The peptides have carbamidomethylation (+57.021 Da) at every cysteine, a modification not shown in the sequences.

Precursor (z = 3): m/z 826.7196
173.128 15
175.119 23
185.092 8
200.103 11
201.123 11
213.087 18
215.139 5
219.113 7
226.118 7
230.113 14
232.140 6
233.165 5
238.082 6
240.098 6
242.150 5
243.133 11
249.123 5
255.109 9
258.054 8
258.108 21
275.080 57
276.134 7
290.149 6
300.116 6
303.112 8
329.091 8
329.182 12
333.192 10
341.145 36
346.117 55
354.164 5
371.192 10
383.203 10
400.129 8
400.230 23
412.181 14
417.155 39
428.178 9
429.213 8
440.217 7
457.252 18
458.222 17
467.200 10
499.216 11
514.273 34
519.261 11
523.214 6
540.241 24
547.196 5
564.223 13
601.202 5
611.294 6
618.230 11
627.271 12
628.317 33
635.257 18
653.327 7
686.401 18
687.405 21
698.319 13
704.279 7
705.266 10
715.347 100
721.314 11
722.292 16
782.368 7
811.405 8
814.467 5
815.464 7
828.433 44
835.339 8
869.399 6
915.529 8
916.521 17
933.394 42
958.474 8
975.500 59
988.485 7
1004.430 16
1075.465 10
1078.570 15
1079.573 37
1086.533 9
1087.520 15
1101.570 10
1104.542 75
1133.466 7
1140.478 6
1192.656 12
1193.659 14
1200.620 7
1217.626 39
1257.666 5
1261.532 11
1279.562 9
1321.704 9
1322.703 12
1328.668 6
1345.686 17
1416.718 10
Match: NCAAFASPDQAQIEFLSNGGPQR - secure
Formula: C105H160N32O36S
Calculated monoisotopic mass: 2477.1394 Da
Error: -1.0 ppm
Share of listed intensity explained: 66%
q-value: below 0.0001
Fragment ions: 173.128 is internal-LS-28; 175.119 is y1; 185.092 is internal-SP; 200.103 is internal-QA; 201.123 is internal-LS; 213.087 is internal-PD; 215.139 is internal-IE-28; 219.113 is internal-AF; 226.118 is internal-PQ; 242.150 is internal-QI; 243.133 is internal-IE; 258.054 is b2-17; 275.080 is b2; 290.149 is internal-AAF; 303.112 is internal-CAA; 329.091 is b3-17; 341.145 is internal-PDQ; 346.117 is b3; 371.192 is internal-QIE; 383.203 is y3-17; 400.129 is b4-17; 400.230 is y3; 412.181 is internal-PDQA; 417.155 is b4; 428.178 is internal-SPDQ; 457.252 is y4; 514.273 is y5; 540.241 is internal-PDQAQ; 547.196 is b5-17; 564.223 is b5; 611.294 is y6-17; 618.230 is b6-17; 628.317 is y6; 635.257 is b6; 653.327 is internal-PDQAQI; 698.319 is y7-17; 704.279 is b7-18; 705.266 is b7-17; 715.347 is y7; 722.292 is b7; 811.405 is y8-17; 828.433 is y8; 958.474 is y9-17; 975.500 is y9; 1086.533 is y10-18; 1087.520 is y10-17; 1104.542 is y10; 1133.466 is b11; 1217.626 is y11; 1261.532 is b12; 1328.668 is y12-17; 1345.686 is y12; 1416.718 is y13

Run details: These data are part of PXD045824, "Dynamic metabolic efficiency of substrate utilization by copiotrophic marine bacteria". Organisms in this study: Alteromonas macleodii and Ruegeria pomeroyi DSS-3. Protein extracts, tryptic digest; trap and C18 Reprosil-Gold nanoLC column, 190 min formic acid/acetonitrile gradient; Orbitrap Fusion, orbitrap MS1 at 240000 resolution, data-dependent ion-trap MS/MS, label-free. Experimental condition: strain: DSS-3; material: cells; medium: acetate. Digested with trypsin. Mass spectrometer used: Orbitrap Fusion.